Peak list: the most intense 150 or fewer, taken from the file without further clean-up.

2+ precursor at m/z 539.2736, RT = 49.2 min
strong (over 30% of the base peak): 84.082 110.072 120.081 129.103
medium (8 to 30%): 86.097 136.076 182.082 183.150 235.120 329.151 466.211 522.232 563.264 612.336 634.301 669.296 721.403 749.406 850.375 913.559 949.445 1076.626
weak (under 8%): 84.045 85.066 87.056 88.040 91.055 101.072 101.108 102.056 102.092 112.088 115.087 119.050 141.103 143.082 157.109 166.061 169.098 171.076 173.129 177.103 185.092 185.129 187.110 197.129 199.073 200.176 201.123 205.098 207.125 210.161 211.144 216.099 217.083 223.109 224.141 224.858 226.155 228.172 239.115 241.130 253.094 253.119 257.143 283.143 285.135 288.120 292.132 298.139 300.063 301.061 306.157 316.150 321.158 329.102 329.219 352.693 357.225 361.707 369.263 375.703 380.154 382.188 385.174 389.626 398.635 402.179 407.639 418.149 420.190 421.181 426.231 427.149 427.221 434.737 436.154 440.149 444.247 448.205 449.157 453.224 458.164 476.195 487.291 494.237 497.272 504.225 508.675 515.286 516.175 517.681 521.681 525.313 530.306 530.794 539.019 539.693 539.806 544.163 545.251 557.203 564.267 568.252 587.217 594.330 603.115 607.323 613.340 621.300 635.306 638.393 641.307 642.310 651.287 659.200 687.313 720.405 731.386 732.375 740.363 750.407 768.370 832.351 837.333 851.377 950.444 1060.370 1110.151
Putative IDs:
1. KVTDAPHFY - 0.99
Elemental formula: C51H72N12O14; Precursor error: +3.3 ppm; Share of listed intensity explained: 54%; Bonds covered: 8 of 8; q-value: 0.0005; Neutral mass: 1076.533 Da; Stretches of unproven order: none
Annotated peaks:
  84.082 imm(K-17)
  88.040 imm(D)
  101.108 a1
  110.072 imm(H)
  120.081 imm(F)
  136.076 imm(Y)
  141.103 AP-28 internal
  169.098 AP internal
  173.129 VT-28 internal
  182.082 y1
  199.073 TD-18 internal
  200.176 a2
  201.123 VT internal
  207.125 PH-28 internal
  210.161 b2-18
  211.144 b2-17
  217.083 TD internal
  228.172 b2
  235.120 PH internal
  257.143 HF-28 internal
  285.135 HF internal
  288.120 TDA internal
  298.139 VTD-18 internal
  306.157 APH internal
  316.150 VTD internal
  329.151 y2
  329.219 b3
  382.188 PHF internal
  385.174 TDAP internal
  427.221 b4-17
  444.247 b4
  453.224 APHF internal
  466.211 y3
  487.291 a5
  497.272 b5-18
  515.286 b5
  545.251 y4-18
  563.264 y4
  564.267 y4 isotope
  594.330 b6-18
  612.336 b6
  613.340 b6 isotope
  634.301 y5
  635.306 y5 isotope
  731.386 b7-18
  732.375 b7-17
  850.375 y7
  851.377 y7 isotope
  949.445 y8
  950.444 y8 isotope

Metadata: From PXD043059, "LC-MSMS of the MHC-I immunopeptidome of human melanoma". Taxon: Homo sapiens. The sample: extract: MHC class I immunoprecipitated peptides. Protease: none. The instrument was orbitrap.